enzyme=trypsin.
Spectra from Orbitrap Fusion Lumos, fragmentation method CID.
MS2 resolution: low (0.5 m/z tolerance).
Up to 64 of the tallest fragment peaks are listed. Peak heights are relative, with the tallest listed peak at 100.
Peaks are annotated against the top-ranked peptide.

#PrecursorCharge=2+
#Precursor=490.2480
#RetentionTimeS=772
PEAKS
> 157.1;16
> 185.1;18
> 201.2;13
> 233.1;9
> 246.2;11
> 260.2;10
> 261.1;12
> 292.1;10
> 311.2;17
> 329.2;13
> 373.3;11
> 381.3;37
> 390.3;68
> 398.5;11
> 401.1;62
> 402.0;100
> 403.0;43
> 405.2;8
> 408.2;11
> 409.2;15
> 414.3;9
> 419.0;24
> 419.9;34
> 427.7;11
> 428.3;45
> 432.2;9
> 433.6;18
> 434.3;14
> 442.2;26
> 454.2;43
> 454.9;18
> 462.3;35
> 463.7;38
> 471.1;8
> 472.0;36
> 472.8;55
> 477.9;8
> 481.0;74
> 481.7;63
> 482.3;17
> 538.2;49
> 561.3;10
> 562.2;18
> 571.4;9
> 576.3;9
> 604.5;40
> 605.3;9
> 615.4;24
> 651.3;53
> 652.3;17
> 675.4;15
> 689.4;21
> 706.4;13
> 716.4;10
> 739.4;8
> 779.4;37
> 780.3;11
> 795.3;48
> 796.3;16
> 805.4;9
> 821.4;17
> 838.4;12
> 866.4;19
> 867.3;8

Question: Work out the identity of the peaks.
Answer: 246.2 (y2) | 409.2 (y3) | 538.2 (y4) | 651.3 (y5) | 779.4 (y6) | 390.3 (y6^2) | 866.4 (y7) | 201.2 (b2) | 329.2 (b3) | 442.2 (b4) | 571.4 (b5) | 805.4 (b7) | 311.2 (b3-18) | 716.4 (b6-18) | 414.3 (a4) | 481.0 (precursor-18^2) | 652.3 (y5+i) | 780.3 (y6+i) | 867.3 (y7+i)

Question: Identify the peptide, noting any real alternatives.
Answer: ISQLEM[+31.9898]AR, 90%

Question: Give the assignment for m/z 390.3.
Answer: m/z 390.3: y6^2, the last 6 residues (QLEMAR), charge 2+.

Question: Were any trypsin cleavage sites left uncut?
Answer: The peptide contains none.

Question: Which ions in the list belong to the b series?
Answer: b2, b3, b4, b5 and b7.

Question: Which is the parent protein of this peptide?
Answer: Moesin (MSN, P26038, Homo sapiens), residues 428 to 435.